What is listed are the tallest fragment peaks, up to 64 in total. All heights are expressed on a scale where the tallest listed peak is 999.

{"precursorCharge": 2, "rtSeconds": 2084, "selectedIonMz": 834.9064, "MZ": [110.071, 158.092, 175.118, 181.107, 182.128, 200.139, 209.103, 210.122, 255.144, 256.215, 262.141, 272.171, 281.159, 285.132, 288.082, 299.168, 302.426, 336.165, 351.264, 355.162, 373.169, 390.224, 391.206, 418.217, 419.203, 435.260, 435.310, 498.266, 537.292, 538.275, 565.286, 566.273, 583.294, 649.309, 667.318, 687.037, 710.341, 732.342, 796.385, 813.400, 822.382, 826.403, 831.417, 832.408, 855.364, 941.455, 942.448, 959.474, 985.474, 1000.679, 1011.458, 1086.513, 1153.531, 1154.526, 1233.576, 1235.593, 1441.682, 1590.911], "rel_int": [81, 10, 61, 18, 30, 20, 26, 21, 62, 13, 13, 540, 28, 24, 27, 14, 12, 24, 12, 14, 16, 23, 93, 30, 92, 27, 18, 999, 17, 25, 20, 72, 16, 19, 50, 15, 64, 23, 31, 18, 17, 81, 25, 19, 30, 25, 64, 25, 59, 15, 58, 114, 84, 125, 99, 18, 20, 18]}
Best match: QVAHFTFQPDPEPR
Confidence in the match: 99%
Modifications: none
Molecular formula: C76H109N21O22
Bond coverage: 10 of 13
Organism: Homo sapiens
Order not shown by the fragments: Q1-V2, P9-D10, P11-E12
Interpreted peaks:
mz,ion
110.071,imm(H)
158.092,y1-NH3+
175.118,y1+
181.107,int. AH-CO
200.139,a2+
209.103,int. AH
210.122,b2-H2O+
255.144,y2-NH3+
272.171,y2+
281.159,b3-H2O+
285.132,int. HF
299.168,b3+
418.217,b4-H2O+
419.203,b4-NH3+
498.266,y4+
565.286,b5-H2O+
566.273,b5-NH3+
583.294,b5+
667.318,b6-NH3+
710.341,y6+
813.400,b7-H2O+
826.403,precursor-NH3++
831.417,b7+
941.455,b8-H2O+
942.448,b8-NH3+
959.474,b8+
985.474,y8+
1086.513,y9+
1153.531,b10-H2O+
1154.526,b10-NH3+
1233.576,y10+
1441.682,y12+

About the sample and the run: Sample source (organism): Homo sapiens. For digestion, trypsin was used. Peptide fragmentation: HCD.